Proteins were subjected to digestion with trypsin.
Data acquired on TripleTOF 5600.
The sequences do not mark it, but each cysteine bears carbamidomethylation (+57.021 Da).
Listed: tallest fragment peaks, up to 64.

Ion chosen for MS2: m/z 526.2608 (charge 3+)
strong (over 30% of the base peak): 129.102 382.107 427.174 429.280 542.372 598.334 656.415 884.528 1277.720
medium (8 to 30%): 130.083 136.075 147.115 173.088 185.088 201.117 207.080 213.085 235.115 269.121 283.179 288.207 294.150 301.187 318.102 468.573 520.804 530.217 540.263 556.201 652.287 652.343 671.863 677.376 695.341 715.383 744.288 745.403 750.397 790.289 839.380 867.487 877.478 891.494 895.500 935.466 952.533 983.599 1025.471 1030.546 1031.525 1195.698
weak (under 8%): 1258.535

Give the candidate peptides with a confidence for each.
#1 M(+15.99)SM(+15.99)PDVDLNLKGPK [confident]

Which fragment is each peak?
129.10 y1-H2O | 147.12 y1 | 207.08 a2 | 283.18 y3-H2O | 301.19 y3 | 382.11 b3 | 429.28 y4 | 542.37 y5 | 598.33 y11++ | 656.42 y6 | 671.86 y12++ | 715.38 y13++ | 790.29 b7-H2O | 867.49 y8-NH3 | 884.53 y8 | 983.60 y9 | 1195.70 y11

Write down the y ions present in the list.
y1, y3, y4, y5, y6, y8, y9, y11, y12 and y13.

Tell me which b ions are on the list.
b3.

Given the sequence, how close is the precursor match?
Compared with the calculated m/z (526.2618), the error amounts to -2.0 ppm.

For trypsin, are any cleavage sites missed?
n = 1; after K11.